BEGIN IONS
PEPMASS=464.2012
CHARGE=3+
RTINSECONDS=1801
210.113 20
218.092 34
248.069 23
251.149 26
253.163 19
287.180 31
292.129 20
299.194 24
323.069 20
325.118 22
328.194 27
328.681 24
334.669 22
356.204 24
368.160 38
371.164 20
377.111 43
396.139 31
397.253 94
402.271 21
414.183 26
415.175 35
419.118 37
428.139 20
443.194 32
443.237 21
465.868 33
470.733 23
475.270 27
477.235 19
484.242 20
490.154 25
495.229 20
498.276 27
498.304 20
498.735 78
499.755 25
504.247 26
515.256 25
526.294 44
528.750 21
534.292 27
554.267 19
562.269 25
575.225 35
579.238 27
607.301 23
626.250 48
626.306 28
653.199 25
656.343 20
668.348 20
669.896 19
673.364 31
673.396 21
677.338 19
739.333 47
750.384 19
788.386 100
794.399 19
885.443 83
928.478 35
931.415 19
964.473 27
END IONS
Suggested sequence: SC[+57.0215]EEPDFEHLK [0.99]
Mods: carbamidomethylation on C2; Theoretical neutral mass: 1389.5871 Da; Share of listed intensity explained: 30%; Bonds covered: 7 of 10; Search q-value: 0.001; Neutral mass: 1389.582 Da; Order not shown by the fragments: S1-C2, H9-K11
Fragment matches: 248.069 b2, 377.111 b3, 397.253 y3, 419.118 internal-C[+57.0215]EE, 526.294 y4, 626.250 internal-PDFEH, 656.343 y5-NH3, 673.364 y5, 739.333 internal-PDFEHL, 788.386 y6, 885.443 y7

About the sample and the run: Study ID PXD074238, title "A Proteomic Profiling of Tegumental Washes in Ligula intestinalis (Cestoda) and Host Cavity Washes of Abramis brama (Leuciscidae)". The study characterises the host–parasite interface between Ligula intestinalis plerocercoids and their fish host, the common bream. Proteomes of tegumental washes from the parasite surface and of body cavity washes from infected and uninfected bream were compared, with each sample run in duplicate. Peptides were generated by digestion with trypsin. Run on timsTOF Pro.